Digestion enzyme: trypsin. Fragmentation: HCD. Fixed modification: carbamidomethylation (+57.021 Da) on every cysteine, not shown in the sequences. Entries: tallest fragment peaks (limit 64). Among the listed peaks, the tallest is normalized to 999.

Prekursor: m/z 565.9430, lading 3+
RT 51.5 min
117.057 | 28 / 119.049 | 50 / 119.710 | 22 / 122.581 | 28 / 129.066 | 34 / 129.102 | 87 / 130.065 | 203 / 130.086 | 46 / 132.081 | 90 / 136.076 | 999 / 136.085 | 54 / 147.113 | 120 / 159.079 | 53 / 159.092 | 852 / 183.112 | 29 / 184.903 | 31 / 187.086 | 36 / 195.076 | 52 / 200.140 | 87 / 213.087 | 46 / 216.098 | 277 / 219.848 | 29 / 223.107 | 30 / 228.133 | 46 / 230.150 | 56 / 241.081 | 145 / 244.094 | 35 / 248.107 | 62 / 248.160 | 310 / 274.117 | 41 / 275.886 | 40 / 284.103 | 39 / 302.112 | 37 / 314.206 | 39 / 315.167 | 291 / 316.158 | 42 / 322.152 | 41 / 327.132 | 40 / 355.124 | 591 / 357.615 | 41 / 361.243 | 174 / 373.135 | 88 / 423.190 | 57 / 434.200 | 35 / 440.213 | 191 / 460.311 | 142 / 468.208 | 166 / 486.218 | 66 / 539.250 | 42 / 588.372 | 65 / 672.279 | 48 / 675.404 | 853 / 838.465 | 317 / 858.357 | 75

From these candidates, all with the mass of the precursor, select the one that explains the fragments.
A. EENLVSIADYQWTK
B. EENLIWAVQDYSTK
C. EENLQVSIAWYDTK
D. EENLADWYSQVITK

Choice D (EENLADWYSQVITK). For the b and y ions, the match counts are 4 for A, 4 for B, 4 for C and 11 for D.

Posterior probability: 0.99
What each peak is:
136.076 immonium Y
675.404 y6
159.092 immonium W
355.124 b3-H2O
838.465 y7
248.160 y2
315.167 internal SQV
216.098 internal SQ
361.243 y3
468.208 b4-H2O
241.081 b2-H2O
460.311 y4
147.113 y1
373.135 b3
200.140 internal NL-CO
129.102 y1-H2O
858.357 b7
486.218 b4
588.372 y5
230.150 y2-H2O
672.279 b6
228.133 internal NL
130.086 y1-NH3
539.250 b5-H2O
274.117 internal DW-CO
314.206 internal VIT
302.112 internal DW
244.094 internal EN